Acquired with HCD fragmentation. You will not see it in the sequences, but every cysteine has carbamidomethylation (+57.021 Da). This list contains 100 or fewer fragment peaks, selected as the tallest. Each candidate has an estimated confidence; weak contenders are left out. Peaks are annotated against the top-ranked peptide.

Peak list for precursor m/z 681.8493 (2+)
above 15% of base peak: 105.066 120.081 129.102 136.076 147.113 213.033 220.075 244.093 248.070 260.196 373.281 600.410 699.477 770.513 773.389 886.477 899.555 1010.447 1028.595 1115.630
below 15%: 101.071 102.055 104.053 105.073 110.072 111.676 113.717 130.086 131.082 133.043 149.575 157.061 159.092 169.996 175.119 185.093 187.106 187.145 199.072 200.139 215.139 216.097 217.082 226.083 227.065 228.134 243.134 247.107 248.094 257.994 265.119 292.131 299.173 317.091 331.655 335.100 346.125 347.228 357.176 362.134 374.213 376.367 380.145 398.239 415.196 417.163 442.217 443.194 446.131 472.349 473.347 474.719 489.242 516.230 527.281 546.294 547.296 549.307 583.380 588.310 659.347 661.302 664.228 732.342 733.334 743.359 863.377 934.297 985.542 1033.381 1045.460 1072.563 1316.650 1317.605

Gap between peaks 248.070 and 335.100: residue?
The peaks are 87.030 apart, matching serine (S) with residue mass 87.032.

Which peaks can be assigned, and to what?
101.071 (Q immonium) | 102.055 (E immonium) | 129.102 (y1-H2O) | 130.086 (y1-NH3) | 133.043 (C(cam) immonium) | 147.113 (y1) | 220.075 (a2) | 248.070 (b2) | 260.196 (y2) | 299.173 (int(AVQ)) | 317.091 (b3-H2O) | 335.100 (b3) | 346.125 (int(SEE)) | 373.281 (y3) | 398.239 (int(AVQV)) | 417.163 (int(SEEA)) | 446.131 (b4-H2O) | 472.349 (y4) | 583.380 (y5-NH3) | 600.410 (y5) | 664.228 (b6) | 699.477 (y6) | 770.513 (y7) | 899.555 (y8) | 1028.595 (y9) | 1115.630 (y10)

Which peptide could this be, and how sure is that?
SCSEEAVQVLLK
ID confidence: confident

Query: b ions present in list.
b2, b3 and b6.